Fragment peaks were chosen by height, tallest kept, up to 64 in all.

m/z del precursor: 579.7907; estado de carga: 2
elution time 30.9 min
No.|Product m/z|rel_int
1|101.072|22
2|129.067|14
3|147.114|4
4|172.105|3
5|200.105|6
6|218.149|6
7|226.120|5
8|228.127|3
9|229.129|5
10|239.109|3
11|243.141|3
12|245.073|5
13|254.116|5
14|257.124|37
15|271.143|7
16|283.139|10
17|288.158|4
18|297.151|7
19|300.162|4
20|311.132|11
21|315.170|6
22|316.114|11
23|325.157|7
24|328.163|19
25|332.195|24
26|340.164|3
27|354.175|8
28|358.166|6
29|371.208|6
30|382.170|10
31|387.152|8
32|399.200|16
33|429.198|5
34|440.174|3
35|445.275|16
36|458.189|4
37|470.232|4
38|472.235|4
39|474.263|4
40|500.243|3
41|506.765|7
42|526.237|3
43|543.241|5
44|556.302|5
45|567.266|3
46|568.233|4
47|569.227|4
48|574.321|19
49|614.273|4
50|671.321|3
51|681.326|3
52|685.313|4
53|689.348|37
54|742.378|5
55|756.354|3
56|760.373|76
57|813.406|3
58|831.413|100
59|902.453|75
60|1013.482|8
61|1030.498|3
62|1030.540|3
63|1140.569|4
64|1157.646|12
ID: GAQAAADEINAK
Confidence: 99%
Formula: C47H79N15O19; Stretches of unproven order: G1-A2
Matched peaks: 101.07 a2; 129.07 b2; 147.11 y1; 218.15 y2; 229.13 a3; 239.11 b3-H2O; 257.12 b3; 311.13 b4-NH3; 315.17 y3-NH3; 316.11 int. ADE; 328.16 b4; 332.20 y3; 382.17 b5-NH3; 387.15 int. AADE; 399.20 b5; 429.20 int. ADEI; 445.28 y4; 470.23 b6; 506.77 y10-H2O++; 556.30 y5-H2O; 568.23 b7-NH3; 574.32 y5; 689.35 y6; 742.38 y7-H2O; 760.37 y7; 813.41 y8-H2O; 831.41 y8; 902.45 y9; 1013.48 y10-NH3; 1030.50 y10

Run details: Conditions of this sample: organism: marine sediment microbial community; material: marine sediment proteome. enzyme=trypsin. Data acquired on TripleTOF 5600.